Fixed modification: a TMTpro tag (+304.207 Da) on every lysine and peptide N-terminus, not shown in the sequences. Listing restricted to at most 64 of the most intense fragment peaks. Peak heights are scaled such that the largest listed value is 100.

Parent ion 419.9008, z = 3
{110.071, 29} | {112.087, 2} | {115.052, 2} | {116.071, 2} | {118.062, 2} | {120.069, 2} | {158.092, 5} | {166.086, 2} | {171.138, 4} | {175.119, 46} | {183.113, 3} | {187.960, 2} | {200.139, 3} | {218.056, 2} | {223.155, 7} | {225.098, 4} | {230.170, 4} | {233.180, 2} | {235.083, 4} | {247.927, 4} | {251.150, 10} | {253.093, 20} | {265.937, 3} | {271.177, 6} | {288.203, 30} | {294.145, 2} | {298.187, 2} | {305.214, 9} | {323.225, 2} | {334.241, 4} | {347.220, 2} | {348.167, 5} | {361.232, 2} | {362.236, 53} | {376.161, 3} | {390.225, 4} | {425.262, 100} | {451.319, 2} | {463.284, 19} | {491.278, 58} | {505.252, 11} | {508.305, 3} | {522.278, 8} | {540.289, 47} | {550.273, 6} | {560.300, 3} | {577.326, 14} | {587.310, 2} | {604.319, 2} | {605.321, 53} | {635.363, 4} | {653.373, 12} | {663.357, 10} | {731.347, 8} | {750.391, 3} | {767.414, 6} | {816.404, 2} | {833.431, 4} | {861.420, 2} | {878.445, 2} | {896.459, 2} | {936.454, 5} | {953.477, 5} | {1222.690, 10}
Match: GENLDHLR, 99%
Precursor error: +0.6 ppm; Intensity explained: 81%; From protein: Vesicle-associated membrane protein 8 (Vamp8, O70404); Measured neutral mass: 1256.681 Da; Order not shown by the fragments: none
What each peak is:
y1	175.119
y2	288.203
y3	425.262
y4	540.289
y5	653.373
y6	767.414
y7	896.459
b1	362.236
b2	491.278
b3	605.321
b5	833.431
y1-NH3	158.092
y2-NH3	271.177
y4-H2O	522.278
y5-H2O	635.363
y6-NH3	750.391
y7-H2O	878.445
b3-H2O	587.310
b5-NH3	816.404
a1	334.241
a2	463.284
a3	577.326
internal HL-CO	223.155
internal DH-CO	225.098
internal HL	251.150
internal DH	253.093
imm H	110.071
imm R-NH3	112.087
whole tag	305.214

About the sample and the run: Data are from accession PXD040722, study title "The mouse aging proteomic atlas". Biological source: Mus musculus. The sample: strain: C57BL/6J; genotype: wild type; mixed in run: ages 6, 15, 24 and 30 months. Digestion protease: trypsin. Note that the instrument was Orbitrap Fusion Lumos.